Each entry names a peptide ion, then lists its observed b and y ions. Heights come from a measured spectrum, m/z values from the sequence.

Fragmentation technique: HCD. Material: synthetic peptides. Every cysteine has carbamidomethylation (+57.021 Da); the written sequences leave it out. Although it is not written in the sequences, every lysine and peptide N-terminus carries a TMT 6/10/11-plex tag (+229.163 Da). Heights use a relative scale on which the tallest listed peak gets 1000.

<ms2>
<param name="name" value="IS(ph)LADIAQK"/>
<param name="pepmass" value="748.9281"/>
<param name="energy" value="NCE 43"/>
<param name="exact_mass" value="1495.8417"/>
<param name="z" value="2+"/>
<masses>343.254 376.276 504.334 510.253 575.371 688.456 803.482 809.401 874.520 987.604</masses>
<heights>850 1000 530 40 650 520 150 40 140 60</heights>
<assignment>"b1" "y1" "y2" "b2" "y3" "y4" "y5" "b5" "y6" "y7"</assignment>
</ms2>

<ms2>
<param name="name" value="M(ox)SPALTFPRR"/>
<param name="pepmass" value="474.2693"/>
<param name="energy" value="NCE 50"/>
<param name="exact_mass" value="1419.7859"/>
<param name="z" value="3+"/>
<masses>175.119 214.640 288.174 331.220 338.698 377.206 428.273 430.759 464.238 479.285 575.341 632.328 676.389 789.473 860.510</masses>
<heights>1000 50 70 20 20 150 120 20 240 140 50 50 70 30 30</heights>
<assignment>"y1" "y3²⁺" "y4²⁺" "y2" "y5²⁺" "b1" "y3" "y7²⁺" "b2" "y8²⁺" "y4" "b4" "y5" "y6" "y7"</assignment>
</ms2>

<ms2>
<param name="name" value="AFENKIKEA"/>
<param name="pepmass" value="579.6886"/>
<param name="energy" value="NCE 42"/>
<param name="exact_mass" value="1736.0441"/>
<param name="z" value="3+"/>
<masses>301.207 448.276 523.852 524.813 576.355 577.318 580.874 581.355 645.395 689.440 691.361 718.929 1048.619 1161.703 1289.783</masses>
<heights>1000 350 90 400 690 400 290 350 120 340 180 330 30 20 20</heights>
<assignment>"b1" "b2" "y5²⁺" "b5²⁺" "y3" "b3" "y6²⁺" "b6²⁺" "y7²⁺" "y4" "b4" "y8²⁺" "b5" "b6" "y7"</assignment>
</ms2>

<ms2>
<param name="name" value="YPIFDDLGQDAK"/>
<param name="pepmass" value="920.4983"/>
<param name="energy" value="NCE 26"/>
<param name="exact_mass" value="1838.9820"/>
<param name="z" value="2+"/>
<masses>376.276 393.234 447.313 490.286 562.340 603.370 619.317 690.398 724.385 747.420 750.439 860.504 865.466 975.531 980.493 1090.558 1093.577 1150.598 1237.626 1278.657 1350.710 1393.684 1447.763 1464.721</masses>
<heights>120 1000 640 30 70 100 10 20 260 130 80 350 240 270 280 90 50 20 80 20 20 300 570 40</heights>
<assignment>"y1" "b1" "y2" "b2" "y3" "b3" "y9²⁺" "y4" "y11²⁺" "y5" "b4" "y6" "b5" "y7" "b6" "y8" "b7" "b8" "y9" "b9" "y10" "b10" "y11" "b11"</assignment>
</ms2>

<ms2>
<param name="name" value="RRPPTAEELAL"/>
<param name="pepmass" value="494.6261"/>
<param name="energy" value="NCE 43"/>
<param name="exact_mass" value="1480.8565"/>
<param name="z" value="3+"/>
<masses>132.102 203.139 271.690 386.271 419.266 454.785 519.306 542.372 583.828 640.370 675.888 1166.648</masses>
<heights>740 210 10 50 40 70 540 70 1000 110 10 10</heights>
<assignment>"y1" "y2" "b2²⁺" "b1" "b5²⁺" "b6²⁺" "b7²⁺" "b2" "b8²⁺" "b9²⁺" "b10²⁺" "b8"</assignment>
</ms2>

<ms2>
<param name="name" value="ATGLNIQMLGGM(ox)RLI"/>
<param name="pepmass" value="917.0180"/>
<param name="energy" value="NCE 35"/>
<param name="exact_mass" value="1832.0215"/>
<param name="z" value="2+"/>
<masses>245.186 301.207 401.287 402.255 459.276 572.361 662.365 686.403 775.449 794.929 799.488 851.471 906.490 927.546 1034.549 1058.587 1171.671 1228.692 1285.714</masses>
<heights>67 947 213 427 387 520 107 1000 67 133 573 40 53 667 67 413 293 120 67</heights>
<assignment>"y2" "b1" "y3" "b2" "b3" "b4" "y6" "b5" "y7" "b13²⁺" "b6" "b14²⁺" "y8" "b7" "y9" "b8" "b9" "b10" "b11"</assignment>
</ms2>

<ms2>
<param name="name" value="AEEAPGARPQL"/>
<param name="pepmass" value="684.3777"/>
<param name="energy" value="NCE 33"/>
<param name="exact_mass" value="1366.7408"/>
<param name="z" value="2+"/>
<masses>260.160 301.207 357.213 430.250 506.275 513.314 554.801 559.292 584.352 618.830 630.330 641.373 738.426 784.404 809.463 855.441 938.505 1011.542 1067.548</masses>
<heights>30 270 490 290 1000 30 20 500 20 200 550 30 330 50 260 60 130 30 120</heights>
<assignment>"y2" "b1" "y3" "b2" "b8²⁺" "y4" "b9²⁺" "b3" "y5" "b10²⁺" "b4" "y6" "y7" "b6" "y8" "b7" "y9" "b8" "y10"</assignment>
</ms2>